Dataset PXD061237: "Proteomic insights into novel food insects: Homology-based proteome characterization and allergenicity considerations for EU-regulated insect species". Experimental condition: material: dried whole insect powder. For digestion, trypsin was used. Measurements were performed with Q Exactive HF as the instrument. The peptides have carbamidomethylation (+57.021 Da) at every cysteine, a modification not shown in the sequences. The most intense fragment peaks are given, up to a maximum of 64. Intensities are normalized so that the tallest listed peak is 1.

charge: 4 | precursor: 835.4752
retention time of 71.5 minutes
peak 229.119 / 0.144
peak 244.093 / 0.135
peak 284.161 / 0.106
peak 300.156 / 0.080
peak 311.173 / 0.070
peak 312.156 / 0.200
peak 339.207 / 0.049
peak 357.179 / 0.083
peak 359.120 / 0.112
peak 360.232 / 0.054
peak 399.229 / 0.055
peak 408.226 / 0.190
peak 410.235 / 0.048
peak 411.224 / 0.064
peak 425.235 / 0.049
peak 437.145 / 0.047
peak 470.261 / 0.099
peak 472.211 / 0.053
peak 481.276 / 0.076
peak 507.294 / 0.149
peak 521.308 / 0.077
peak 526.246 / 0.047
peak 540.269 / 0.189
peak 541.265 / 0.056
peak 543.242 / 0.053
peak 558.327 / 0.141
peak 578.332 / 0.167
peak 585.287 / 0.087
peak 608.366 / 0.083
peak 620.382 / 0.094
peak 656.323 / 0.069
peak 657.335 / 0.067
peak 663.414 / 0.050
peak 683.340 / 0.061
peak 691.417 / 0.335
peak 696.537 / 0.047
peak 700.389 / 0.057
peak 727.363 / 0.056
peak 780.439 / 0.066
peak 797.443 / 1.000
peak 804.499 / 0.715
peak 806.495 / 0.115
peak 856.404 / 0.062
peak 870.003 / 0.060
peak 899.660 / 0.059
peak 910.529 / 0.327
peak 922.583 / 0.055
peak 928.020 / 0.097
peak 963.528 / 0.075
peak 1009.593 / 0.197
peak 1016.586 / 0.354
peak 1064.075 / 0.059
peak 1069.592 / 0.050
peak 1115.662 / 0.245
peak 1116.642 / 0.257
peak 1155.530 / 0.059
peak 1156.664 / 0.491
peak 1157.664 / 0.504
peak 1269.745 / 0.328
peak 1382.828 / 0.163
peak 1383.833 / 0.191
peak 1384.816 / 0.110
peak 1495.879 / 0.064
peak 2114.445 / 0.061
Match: LPPNVVAIPDVVEAADGADILIFVIPHQFIR, 90%
Calculated monoisotopic mass: 3337.8438 Da | Mass error: +8.3 ppm | Share of listed intensity explained: 74% | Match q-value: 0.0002
Annotated peaks:
- 229.119: internal VE
- 244.093: internal ADG
- 300.156: internal VEA
- 311.173: internal PNV
- 312.156: internal PDV
- 357.179: internal GADI
- 359.120: internal DGAD
- 360.232: internal IFV
- 399.229: y_6(2+)
- 408.226: internal PPNV
- 411.224: internal PDVV
- 481.276: internal PNVVA
- 507.294: internal PPNVV
- 521.308: b_5
- 540.269: internal PDVVE
- 578.332: internal PPNVVA
- 620.382: b_6
- 691.417: b_7
- 700.389: y_5
- 797.443: y_6
- 804.499: b_8
- 870.003: y_15(2+)
- 910.529: y_7
- 1009.593: y_8
- 1016.586: b_10
- 1115.662: b_11
- 1156.664: y_9
- 1157.664: y_9 iso1
- 1269.745: y_10
- 1382.828: y_11
- 1383.833: y_11 iso1